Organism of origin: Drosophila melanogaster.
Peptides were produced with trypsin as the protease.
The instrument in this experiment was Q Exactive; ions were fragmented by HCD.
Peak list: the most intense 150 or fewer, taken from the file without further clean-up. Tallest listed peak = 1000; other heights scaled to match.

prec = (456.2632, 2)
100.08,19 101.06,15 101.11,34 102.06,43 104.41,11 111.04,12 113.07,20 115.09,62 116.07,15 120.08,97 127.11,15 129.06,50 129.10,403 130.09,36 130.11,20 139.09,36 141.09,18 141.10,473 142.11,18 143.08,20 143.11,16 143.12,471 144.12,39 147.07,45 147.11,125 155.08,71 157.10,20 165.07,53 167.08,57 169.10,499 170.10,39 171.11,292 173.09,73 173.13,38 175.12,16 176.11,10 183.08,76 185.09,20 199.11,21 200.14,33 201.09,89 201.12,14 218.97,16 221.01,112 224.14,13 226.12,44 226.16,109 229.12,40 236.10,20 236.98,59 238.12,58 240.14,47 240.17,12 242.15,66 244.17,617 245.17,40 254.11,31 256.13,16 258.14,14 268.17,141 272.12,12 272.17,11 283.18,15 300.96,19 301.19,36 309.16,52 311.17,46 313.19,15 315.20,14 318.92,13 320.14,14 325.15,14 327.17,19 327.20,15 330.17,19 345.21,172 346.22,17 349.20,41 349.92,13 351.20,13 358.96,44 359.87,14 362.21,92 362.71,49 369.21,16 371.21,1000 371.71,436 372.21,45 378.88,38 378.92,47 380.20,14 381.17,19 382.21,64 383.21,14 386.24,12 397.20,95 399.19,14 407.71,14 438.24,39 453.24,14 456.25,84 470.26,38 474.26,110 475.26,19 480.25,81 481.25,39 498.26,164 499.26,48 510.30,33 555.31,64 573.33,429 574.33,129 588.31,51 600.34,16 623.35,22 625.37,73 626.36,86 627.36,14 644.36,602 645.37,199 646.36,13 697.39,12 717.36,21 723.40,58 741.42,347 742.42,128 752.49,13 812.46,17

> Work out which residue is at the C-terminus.
Lysine, i.e. K.

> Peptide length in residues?
9 amino acid residues.

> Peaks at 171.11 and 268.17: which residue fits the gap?
The step is 97.06; proline (P) has residue mass 97.05 and matches it.

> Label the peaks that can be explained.
147.11 (y1 +K); 244.17 (y2 +P); 345.21 (y3 +T); 474.26 (y4 +E); 573.33 (y5 +V); 644.36 (y6 +A); 741.42 (y7 +P); 371.21 (y7(2+)); 812.46 (y8 +A); 171.11 (b2 +VA); 268.17 (b3 +P); 129.10 (y1-H2O); 130.09 (y1-NH3); 226.16 (y2-H2O); 327.20 (y3-H2O); 229.12 (y4-NH3(2+)); 555.31 (y5-H2O); 626.36 (y6-H2O); 723.40 (y7-H2O); 362.21 (y7-H2O(2+)); 143.12 (a2); 240.17 (a3); 141.10 (internal AP-CO); 169.10 (internal AP); 199.11 (internal TP); 240.14 (internal APA); 330.17 (internal VET); 498.26 (internal PAVET); 101.11 (Imm-K); 102.06 (Imm-E); 130.11 (y1-H2O isotope); 142.11 (internal AP-CO isotope); 144.12 (a2 isotope); 170.10 (internal AP isotope); 245.17 (y2 isotope); 346.22 (y3 isotope); 362.71 (y7-H2O(2+) isotope); 371.71 (y7(2+) isotope); 372.21 (y7(2+) 2nd isotope); 475.26 (y4 isotope); 499.26 (internal PAVET isotope); 574.33 (y5 isotope); 645.37 (y6 isotope); 646.36 (y6 2nd isotope); 742.42 (y7 isotope)

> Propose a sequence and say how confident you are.
#1 VAPAVETPK - 0.99

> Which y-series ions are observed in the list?
y1, y2, y3, y4, y5, y6, y7 and y8.

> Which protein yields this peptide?
RNA polymerase II-associated protein 3 (spag, Q86PC1), residues 328 to 336.

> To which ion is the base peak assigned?
The signal at m/z 371.21 corresponds to y7(2+), namely the last 7 residues (PAVETPK), charge 2+.

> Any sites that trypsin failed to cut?
Count: 0.